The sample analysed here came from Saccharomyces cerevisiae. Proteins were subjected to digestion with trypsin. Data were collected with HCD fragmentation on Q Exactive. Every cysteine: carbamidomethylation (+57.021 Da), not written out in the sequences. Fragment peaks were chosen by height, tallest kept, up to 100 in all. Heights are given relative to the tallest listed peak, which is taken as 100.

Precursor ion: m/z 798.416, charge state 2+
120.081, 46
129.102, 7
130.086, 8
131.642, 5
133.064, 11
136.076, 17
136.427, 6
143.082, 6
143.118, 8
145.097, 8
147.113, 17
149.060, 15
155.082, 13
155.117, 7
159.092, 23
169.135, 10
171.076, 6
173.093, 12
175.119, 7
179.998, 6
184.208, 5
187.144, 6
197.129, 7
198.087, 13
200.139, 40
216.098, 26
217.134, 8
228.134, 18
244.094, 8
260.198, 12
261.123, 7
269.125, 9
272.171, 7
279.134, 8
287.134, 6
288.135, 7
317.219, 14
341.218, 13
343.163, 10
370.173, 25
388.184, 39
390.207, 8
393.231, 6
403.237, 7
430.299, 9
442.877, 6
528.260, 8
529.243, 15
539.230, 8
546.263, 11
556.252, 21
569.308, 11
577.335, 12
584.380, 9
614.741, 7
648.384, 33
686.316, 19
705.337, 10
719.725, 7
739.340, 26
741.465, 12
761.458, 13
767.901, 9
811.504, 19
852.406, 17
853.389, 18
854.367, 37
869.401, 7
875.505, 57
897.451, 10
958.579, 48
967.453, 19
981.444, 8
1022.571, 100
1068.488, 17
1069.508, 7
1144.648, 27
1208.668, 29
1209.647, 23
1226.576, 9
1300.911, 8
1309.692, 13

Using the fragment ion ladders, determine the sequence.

The neutral mass is 1594.817 Da for the 2+ precursor at m/z 798.416.

y fragments, read from the C-terminus, starting with one water and one proton (19.018):
y1 147.113: +128.095 = K
y2 260.198: +113.085 = L/I
y3 317.219: +57.021 = G
y4 430.299: +113.080 = L/I
y5 577.335: +147.036 = M(+15.99)
y6 648.384: +71.049 = A
y7 761.458: +113.074 = L/I
y8 875.505: +114.047 = N
y9 1022.571: +147.066 = F
y10 1208.668: +186.097 = W
Delta mass, final y ion to intact peptide (MH+): 387.16 = a gap of unknown composition

b series (read from the N-terminus; start 1.007, a proton):
b2 173.093: +172.086 = a gap that could be A + T
b3 287.134: +114.041 = N
b4 388.184: +101.050 = T

These steps get as far as (172.086 Da)NTWFNLAM[+15.9949]LGLK, leaving the gaps open. L is written for L/I.

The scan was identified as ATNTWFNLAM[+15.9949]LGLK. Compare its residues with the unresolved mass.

- AT: calculated 172.085, observed 172.086
Calculated mass 1594.818 Da; observed 1594.817 Da.

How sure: almost certain, 99%
Peak labels: {"147.113": "y1 +K", "260.198": "y2 +L", "317.219": "y3 +G", "430.299": "y4 +L", "577.335": "y5 +M[+15.9949]", "648.384": "y6 +A", "761.458": "y7 +L", "875.505": "y8 +N", "1022.571": "y9 +F", "1208.668": "y10 +W", "1309.692": "y11 +T", "173.093": "b2 +AT", "287.134": "b3 +N", "388.184": "b4 +T", "129.102": "y1-H2O", "130.086": "y1-NH3", "584.380": "y6-CH4SO", "811.504": "y8-CH4SO", "1144.648": "y10-CH4SO", "155.082": "b2-H2O", "269.125": "b3-H2O", "370.173": "b4-H2O", "556.252": "b5-H2O", "145.097": "a2", "198.087": "internal TN-H2O", "200.139": "internal NL-CO", "216.098": "internal TN", "228.134": "internal NL", "288.135": "internal TW", "120.081": "immonium F", "159.092": "immonium W"}